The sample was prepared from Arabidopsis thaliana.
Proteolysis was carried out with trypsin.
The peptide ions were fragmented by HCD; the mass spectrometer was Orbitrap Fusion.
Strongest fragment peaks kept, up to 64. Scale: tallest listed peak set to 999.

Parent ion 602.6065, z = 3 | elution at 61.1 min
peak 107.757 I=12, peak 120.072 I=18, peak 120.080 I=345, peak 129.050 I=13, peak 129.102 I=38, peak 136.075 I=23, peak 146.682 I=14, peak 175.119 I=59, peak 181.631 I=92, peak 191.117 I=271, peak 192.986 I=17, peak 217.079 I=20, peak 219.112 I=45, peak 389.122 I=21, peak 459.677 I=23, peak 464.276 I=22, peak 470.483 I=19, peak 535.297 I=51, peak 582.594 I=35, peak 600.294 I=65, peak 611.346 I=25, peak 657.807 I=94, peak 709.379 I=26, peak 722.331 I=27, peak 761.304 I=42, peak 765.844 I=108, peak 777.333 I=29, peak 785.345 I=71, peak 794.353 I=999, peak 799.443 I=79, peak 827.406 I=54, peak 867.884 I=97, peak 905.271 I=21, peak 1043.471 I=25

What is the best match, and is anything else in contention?
AFGSEDRTDYENFVR [0.99]

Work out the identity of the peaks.
120.080 → imm F
136.075 → imm Y
175.119 → y1
191.117 → a2
217.079 → internal-SE
219.112 → b2
535.297 → y4
600.294 → y9²⁺
657.807 → y10²⁺
722.331 → y11²⁺
765.844 → y12²⁺
785.345 → y13-H2O²⁺
794.353 → y13²⁺
827.406 → y6
867.884 → y14²⁺
1043.471 → y8

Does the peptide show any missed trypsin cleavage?
Missed cleavage count: 1; located after R7.

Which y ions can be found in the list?
y1, y4, y6, y8, y9, y10, y11, y12, y13 and y14.

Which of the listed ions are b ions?
b2.

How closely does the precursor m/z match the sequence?
-2.2 ppm, based on a calculated m/z of 602.6078.